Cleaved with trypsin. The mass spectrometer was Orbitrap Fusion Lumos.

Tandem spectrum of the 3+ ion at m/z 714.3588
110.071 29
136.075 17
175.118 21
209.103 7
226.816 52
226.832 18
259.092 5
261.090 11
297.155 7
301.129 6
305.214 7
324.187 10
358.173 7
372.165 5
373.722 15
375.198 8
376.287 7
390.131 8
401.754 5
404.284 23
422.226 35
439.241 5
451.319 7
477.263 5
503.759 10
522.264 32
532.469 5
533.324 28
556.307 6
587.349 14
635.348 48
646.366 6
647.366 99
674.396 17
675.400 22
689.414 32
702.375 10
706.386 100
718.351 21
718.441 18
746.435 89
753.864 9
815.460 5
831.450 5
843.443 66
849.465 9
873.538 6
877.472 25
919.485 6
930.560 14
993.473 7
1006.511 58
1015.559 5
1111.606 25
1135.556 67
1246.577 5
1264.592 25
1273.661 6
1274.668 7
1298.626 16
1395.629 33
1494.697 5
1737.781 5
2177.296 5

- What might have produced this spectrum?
  1. (tmtpro)-VENVMEEYHAIFAER (high)

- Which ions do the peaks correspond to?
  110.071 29 imm. H
136.075 17 imm. Y
175.118 21 y1
209.103 7 internal-HA
226.816 52 ?
226.832 18 ?
259.092 5 internal-EE
261.090 11 internal-ME
297.155 7 ?
301.129 6 internal-YH
305.214 7 tag ion
324.187 10 ?
358.173 7 y3-NH3
372.165 5 internal-YHA
373.722 15 ?
375.198 8 y3
376.287 7 a1
390.131 8 internal-MEE
401.754 5 ?
404.284 23 b1
422.226 35 y7++
439.241 5 ?
451.319 7 ?
477.263 5 ?
503.759 10 y8++
522.264 32 y4
532.469 5 ?
533.324 28 b2
556.307 6 ?
587.349 14 ?
635.348 48 y5
646.366 6 ?
647.366 99 b3
674.396 17 ?
675.400 22 ?
689.414 32 ?
702.375 10 ?
706.386 100 y6
718.351 21 b9++
718.441 18 a4
746.435 89 b4
753.864 9 b10++
815.460 5 ?
831.450 5 ?
843.443 66 y7
849.465 9 ?
873.538 6 ?
877.472 25 b5
919.485 6 ?
930.560 14 ?
993.473 7 ?
1006.511 58 b6
1015.559 5 ?
1111.606 25 ?
1135.556 67 b7
1246.577 5 y10-H2O
1264.592 25 y10
1273.661 6 ?
1274.668 7 ?
1298.626 16 b8
1395.629 33 y11
1494.697 5 y12
1737.781 5 y14
2177.296 5 ?

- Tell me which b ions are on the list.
  b1, b2, b3, b4, b5, b6, b7, b8, b9 and b10.

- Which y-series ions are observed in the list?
  y1, y3, y4, y5, y6, y7, y8, y10, y11, y12 and y14.

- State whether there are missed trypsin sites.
  No site was missed.